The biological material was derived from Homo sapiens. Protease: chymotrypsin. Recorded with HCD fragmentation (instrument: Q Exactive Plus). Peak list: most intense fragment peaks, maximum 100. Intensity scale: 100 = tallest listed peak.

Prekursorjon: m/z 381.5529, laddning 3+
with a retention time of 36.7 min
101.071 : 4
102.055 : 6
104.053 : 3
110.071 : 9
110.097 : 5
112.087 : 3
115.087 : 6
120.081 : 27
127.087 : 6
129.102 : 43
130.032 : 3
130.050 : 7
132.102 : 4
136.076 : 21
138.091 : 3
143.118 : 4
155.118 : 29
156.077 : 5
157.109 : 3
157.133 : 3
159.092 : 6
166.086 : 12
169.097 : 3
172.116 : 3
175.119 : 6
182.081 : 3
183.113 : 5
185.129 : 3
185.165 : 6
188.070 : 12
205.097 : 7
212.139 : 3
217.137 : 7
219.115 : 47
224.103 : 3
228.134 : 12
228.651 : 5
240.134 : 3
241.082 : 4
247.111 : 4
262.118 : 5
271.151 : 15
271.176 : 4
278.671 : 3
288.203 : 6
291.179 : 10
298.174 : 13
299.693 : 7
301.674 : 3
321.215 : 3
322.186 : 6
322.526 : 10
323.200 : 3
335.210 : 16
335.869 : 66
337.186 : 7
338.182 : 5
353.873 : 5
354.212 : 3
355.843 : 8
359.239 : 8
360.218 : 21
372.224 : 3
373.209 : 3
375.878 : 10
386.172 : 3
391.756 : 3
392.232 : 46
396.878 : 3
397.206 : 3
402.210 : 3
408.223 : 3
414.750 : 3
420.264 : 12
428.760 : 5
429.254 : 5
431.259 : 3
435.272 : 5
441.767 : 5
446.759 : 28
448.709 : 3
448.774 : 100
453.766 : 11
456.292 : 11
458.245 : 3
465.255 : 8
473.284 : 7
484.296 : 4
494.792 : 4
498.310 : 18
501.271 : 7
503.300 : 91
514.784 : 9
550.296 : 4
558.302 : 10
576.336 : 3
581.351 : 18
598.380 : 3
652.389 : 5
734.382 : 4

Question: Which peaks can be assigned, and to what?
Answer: 132.102 [y1 +L] | 288.203 [y2 +R] | 598.380 [y5 +PGR] | 299.693 [y5^2] | 335.210 [y6^2 +A] | 391.756 [y7^2 +L] | 420.264 [y8^2 +G] | 448.774 [y9^2 +G] | 498.310 [y10^2 +V] | 247.111 [b2 +M[Oxidation]V] | 271.176 [y2-NH3] | 484.296 [y4-NH3] | 581.351 [y5-NH3] | 291.179 [y5-NH3^2] | 652.389 [y6-NH3] | 183.113 [b2-CH4SO] | 240.134 [b3-CH4SO] | 219.115 [a2] | 360.218 [prec-CH4SO^3] | 375.878 [prec-NH3^3] | 228.134 [int. GGL] | 104.053 [immonium M] | 112.087 [immonium R-NH3]

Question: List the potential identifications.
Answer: M[Oxidation]VGGLAPGRRL (99%)

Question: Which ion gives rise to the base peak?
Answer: Identity of m/z 448.774: y9^2 - the last 9 residues (GGLAPGRRL), charge 2+.

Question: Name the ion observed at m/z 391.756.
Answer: m/z 391.756 is labelled y7^2, which refers to the last 7 residues (LAPGRRL), charge 2+.